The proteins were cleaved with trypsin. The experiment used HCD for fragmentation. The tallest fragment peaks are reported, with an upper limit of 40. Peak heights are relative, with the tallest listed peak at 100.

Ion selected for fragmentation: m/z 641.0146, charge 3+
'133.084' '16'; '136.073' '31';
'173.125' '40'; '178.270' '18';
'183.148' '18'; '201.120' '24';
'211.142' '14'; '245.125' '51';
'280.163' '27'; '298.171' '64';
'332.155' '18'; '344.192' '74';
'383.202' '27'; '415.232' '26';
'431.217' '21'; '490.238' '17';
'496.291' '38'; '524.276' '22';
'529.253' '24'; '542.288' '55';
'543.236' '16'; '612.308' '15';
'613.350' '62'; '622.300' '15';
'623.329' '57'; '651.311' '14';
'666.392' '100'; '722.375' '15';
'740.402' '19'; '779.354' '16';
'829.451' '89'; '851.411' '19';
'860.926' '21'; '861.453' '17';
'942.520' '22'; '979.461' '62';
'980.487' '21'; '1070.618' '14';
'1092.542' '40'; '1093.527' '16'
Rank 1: SIIEHAAEQLYGLIHAR - 90%
Mass error: +0.1 ppm; Intensity explained: 39%; Cleavages seen: 7 of 16; Stretches of unproven order: S1-I2, I3-A7, G12-L13, I14-R17
Peaks accounted for: Imm-Y at 136.073 | a2 at 173.125 | b2 at 201.120 | y7^2 at 415.232 | b9^2 at 490.238 | y4 at 496.291 | y6 at 666.392 | b7 at 722.375 | y7 at 829.451 | b8 at 851.411 | b9 at 979.461 | b10 at 1092.542